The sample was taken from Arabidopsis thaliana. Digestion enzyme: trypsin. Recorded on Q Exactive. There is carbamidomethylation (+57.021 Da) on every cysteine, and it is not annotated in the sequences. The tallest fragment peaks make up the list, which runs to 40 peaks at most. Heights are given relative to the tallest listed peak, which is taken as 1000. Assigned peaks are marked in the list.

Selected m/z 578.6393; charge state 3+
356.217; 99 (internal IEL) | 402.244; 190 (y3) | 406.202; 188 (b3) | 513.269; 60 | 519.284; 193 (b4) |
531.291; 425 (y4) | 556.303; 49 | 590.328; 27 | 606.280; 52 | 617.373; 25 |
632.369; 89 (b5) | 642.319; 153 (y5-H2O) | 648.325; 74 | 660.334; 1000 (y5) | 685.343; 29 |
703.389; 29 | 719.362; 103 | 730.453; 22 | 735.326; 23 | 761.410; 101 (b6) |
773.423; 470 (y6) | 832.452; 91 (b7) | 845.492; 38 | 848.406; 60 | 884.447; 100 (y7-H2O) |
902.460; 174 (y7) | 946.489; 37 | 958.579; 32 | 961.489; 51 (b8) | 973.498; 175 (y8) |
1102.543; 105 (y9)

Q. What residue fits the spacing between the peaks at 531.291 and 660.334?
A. gap=129.043; residue=glutamate (E); residue mass=129.043

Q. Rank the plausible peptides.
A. YIELLEAEIEELNR
Posterior probability: 99%

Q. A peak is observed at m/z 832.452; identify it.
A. The ion b7 gives the peak at m/z 832.452; it corresponds to the first 7 residues (YIELLEA), charge 1+.

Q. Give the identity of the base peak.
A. m/z 660.334 represents y5, namely the last 5 residues (EELNR), charge 1+.